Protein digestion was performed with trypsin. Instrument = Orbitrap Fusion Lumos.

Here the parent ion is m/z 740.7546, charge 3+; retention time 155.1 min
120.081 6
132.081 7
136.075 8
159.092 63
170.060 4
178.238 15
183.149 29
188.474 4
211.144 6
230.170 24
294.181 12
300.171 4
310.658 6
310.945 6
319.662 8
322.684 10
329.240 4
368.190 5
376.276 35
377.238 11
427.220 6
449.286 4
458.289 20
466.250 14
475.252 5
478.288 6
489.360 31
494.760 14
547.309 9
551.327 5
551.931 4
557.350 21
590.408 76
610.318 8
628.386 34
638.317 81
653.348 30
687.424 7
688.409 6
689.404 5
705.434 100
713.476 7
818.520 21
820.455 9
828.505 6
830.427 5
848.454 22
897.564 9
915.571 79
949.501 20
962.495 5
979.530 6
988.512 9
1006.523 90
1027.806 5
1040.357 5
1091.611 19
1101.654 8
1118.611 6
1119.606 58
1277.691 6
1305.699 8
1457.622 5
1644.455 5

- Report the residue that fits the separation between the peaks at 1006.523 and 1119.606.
  Measured gap 113.083 versus residue mass 113.084: a match to leucine or isoleucine (L/I).

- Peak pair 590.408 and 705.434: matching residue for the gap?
  Subtraction gives 115.026, which matches the residue mass of asparagine (N) with deamidation (115.027).

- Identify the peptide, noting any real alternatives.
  {"(tmt)-FTC(cam)PLTGIWPIN(deam)TLK(tmt)": "very high, 99%"}

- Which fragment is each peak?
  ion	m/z
y1	376.276
y2	489.360
y3	590.408
y4	705.434
y5	818.520
y6	915.571
y6++	458.289
y7	1101.654
y7++	551.327
b1	377.238
b2	478.288
b3	638.317
b5	848.454
b6	949.501
b7	1006.523
b8	1119.606
y4-H2O	687.424
y4-NH3	688.409
y6-H2O	897.564
y6-H2O++	449.286
b7-H2O	988.512
a3	610.318
a5	820.455
a8	1091.611
int PL-CO	183.149
int PL	211.144
int IW	300.171
int PIN(deam)T	427.220
Imm-F	120.081
Imm-W	159.092
whole tag	230.170

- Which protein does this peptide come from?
  Beta-2-glycoprotein 1 (APOH, A0ABI7X0V5), residues 64 to 78.